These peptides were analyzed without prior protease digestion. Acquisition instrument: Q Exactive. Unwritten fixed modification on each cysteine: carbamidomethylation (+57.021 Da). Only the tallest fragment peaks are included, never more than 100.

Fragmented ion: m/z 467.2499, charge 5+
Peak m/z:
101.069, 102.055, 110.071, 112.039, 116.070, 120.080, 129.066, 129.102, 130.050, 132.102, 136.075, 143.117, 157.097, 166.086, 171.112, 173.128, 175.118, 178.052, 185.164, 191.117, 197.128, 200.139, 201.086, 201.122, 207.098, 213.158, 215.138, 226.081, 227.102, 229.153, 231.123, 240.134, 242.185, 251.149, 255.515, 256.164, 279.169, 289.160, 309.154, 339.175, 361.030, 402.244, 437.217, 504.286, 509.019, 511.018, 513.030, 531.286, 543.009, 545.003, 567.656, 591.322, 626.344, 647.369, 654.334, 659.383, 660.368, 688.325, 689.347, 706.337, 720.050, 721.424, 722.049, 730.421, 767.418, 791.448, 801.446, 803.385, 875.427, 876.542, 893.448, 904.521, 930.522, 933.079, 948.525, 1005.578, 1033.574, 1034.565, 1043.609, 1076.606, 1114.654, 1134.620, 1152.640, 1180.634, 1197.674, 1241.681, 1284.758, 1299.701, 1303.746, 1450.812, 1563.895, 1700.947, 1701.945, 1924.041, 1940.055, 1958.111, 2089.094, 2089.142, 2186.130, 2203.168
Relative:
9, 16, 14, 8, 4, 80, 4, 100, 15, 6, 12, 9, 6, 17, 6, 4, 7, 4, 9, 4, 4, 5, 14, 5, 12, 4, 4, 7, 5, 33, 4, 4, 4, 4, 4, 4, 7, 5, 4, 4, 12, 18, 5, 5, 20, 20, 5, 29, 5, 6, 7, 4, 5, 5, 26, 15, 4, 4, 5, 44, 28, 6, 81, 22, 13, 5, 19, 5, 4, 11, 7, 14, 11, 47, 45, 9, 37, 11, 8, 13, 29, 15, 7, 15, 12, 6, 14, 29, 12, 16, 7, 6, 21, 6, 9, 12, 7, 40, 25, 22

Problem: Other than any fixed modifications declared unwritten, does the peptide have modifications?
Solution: Yes: acetylation on the N-terminus.

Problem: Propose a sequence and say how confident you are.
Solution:
#1 [Acetyl]-SNMEKHLFNLKFAAKELNR (0.99)

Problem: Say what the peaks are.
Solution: 120.080 is imm F | 948.525 is y8 | 2089.142 is y17 | 531.286 is y4 | 720.050 is b18 3+ | 2186.130 is y18-NH3 | 730.421 is y6 | 2203.168 is y18 | 801.446 is y7 | 402.244 is y3 | 1450.812 is y12 | 102.055 is a1 | 130.050 is b1 | 659.383 is y5 | 110.071 is imm H | 1076.606 is y9 | 1958.111 is y16 | 1303.746 is y11 | 930.522 is y8-H2O | 1940.055 is y16-H2O | 567.656 is y14 3+ | 1563.895 is y13 | 175.118 is y1 | 226.081 is b2-H2O | 1700.947 is y14 | 289.160 is y2